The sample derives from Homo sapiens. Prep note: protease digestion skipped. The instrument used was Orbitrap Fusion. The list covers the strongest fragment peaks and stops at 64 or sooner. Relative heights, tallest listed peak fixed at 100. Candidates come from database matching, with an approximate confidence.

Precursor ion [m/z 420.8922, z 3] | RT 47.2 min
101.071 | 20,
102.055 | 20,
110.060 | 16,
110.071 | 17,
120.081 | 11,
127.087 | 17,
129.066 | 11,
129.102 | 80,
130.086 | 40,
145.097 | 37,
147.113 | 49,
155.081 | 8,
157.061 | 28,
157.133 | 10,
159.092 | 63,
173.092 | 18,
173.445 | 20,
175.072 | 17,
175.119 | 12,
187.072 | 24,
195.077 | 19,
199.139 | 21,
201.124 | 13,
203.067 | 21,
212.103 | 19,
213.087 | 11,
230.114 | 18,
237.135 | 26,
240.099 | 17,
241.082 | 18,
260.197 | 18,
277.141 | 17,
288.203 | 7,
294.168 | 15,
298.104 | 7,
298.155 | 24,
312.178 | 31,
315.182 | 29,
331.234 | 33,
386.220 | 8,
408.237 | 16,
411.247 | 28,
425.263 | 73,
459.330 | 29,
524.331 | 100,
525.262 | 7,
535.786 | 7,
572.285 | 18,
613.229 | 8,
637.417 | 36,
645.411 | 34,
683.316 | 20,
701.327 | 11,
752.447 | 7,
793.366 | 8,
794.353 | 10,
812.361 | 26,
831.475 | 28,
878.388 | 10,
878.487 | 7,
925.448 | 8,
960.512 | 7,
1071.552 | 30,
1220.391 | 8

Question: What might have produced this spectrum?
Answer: ATQEGEWKALK
Conf.: 99%

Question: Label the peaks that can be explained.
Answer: 101.07 (Q immonium) | 102.06 (E immonium) | 129.10 (y1-18) | 130.09 (y1-17) | 145.10 (a2) | 147.11 (y1) | 155.08 (b2-18) | 159.09 (W immonium) | 173.09 (b2) | 260.20 (y2) | 331.23 (y3) | 386.22 (int. WKA) | 459.33 (y4) | 535.79 (y9-18^2) | 645.41 (y5) | 831.48 (y7) | 960.51 (y8) | 1071.55 (y9-17)